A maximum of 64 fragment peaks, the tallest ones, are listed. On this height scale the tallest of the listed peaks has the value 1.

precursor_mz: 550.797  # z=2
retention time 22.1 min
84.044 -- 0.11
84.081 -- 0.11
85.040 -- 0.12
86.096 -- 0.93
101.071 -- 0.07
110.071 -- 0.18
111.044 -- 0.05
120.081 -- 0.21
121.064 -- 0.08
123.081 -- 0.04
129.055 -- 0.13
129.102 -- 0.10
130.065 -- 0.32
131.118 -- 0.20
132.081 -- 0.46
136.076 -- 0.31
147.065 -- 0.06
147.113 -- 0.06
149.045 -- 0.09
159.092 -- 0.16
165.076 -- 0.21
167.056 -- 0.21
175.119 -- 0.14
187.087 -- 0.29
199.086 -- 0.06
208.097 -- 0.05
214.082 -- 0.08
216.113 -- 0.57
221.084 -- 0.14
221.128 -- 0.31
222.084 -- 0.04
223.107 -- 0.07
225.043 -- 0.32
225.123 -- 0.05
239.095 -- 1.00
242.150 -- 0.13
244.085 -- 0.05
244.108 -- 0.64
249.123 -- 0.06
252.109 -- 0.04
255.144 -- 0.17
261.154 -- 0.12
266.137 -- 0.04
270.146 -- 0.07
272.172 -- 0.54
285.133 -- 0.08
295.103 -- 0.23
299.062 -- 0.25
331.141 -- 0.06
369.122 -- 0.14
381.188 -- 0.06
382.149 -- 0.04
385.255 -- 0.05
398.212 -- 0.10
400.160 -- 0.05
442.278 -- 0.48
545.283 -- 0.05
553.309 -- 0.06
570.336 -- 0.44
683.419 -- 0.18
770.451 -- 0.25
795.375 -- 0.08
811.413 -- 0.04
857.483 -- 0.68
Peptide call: GWSSLQGIPR
Estimated confidence: 99%
Also possible: none found
Modifications: none | Theoretical neutral mass: 1099.5774 Da | Cleavages seen: 8 of 9 | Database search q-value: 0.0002 | Neutral mass: 1099.579 Da
Assigned peaks: 175.119: y1 +R, 272.172: y2 +P, 385.255: y3 +I, 442.278: y4 +G, 570.336: y5 +Q, 683.419: y6 +L, 770.451: y7 +S, 857.483: y8 +S, 244.108: b2 +GW, 331.141: b3 +S, 255.144: y2-NH3, 553.309: y5-NH3, 400.160: b4-H2O, 811.413: b8-H2O, 216.113: a2, 242.150: internal-LQ, 84.044: imm(Q-NH3), 86.096: imm(L/I), 101.071: imm(Q), 159.092: imm(W)

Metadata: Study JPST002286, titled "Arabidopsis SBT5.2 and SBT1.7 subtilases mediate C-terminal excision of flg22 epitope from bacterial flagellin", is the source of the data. Sample details: organism: Arabidopsis thaliana; strain: Columbia; material: native 2D gel piece of submerged culture medium; genotype: wild type; medium: B5 liquid medium with 1% sucrose; extract: in-gel Lys-C/trypsin digest. Proteins were digested with trypsin. Instrument = Q Exactive; fragmentation = HCD.